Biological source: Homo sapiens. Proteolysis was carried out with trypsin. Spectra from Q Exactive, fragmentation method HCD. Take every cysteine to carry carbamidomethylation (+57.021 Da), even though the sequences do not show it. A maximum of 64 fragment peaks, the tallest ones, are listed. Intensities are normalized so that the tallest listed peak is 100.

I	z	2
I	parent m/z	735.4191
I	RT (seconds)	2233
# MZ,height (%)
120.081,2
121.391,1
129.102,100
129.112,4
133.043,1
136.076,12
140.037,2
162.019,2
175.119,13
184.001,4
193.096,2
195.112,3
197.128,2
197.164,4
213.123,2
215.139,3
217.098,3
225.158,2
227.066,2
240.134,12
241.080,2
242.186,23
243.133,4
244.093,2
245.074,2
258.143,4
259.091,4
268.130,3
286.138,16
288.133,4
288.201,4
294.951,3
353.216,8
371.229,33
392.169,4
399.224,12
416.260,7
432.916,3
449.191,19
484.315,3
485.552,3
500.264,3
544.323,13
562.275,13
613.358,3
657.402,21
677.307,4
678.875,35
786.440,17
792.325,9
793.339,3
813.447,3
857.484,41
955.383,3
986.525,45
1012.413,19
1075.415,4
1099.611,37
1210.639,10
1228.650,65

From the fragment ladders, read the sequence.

In neutral form, the 2+ precursor at m/z 735.4191 has a mass of 1468.824 Da.

Reading the y ions from the C-terminus, with water plus a proton (19.018) as the start:
y1 175.119: +156.101 = R
y2 288.201: +113.082 = L/I
y3 416.260: +128.059 = Q
y4 544.323: +128.063 = Q
y5 657.402: +113.079 = L/I
y6 786.440: +129.038 = E
y7 857.484: +71.044 = A
y8 986.525: +129.041 = E
y9 1099.611: +113.086 = L/I
y10 1228.650: +129.039 = E
From: last y ion; to: whole peptide (MH+); difference: 241.18 = a gap that fits K + L/I (order open)

Take a proton (1.007) as the start and read the b series from the N-terminus:
b2 242.186: +241.179 = a gap that fits K + L/I (order open)
b3 371.229: +129.043 = E
b4 484.315: +113.086 = L/I
b5 613.358: +129.043 = E
b7 813.447: +200.089 = a gap that fits A + E (order open)

Reading, N- to C-terminus: <241.179>ELEAELQQLR (unresolved stretches are given as masses). I and L are not distinguished.

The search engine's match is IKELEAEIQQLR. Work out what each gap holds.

241.179 Da is IK, whose residues add up to 241.179.
Calculated mass 1468.825 Da; observed 1468.824 Da.

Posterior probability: 0.99
Assignments:
* 129.112 = imm. R
* 175.119 = y1
* 215.139 = int. EL-28
* 225.158 = b2-17
* 240.134 = int. KE-18
* 242.186 = b2
* 243.133 = int. EL
* 258.143 = int. KE
* 288.201 = y2
* 353.216 = b3-18
* 371.229 = b3
* 416.260 = y3
* 484.315 = b4
* 544.323 = y4
* 613.358 = b5
* 657.402 = y5
* 678.875 = y11^2
* 786.440 = y6
* 813.447 = b7
* 857.484 = y7
* 986.525 = y8
* 1099.611 = y9
* 1210.639 = y10-18
* 1228.650 = y10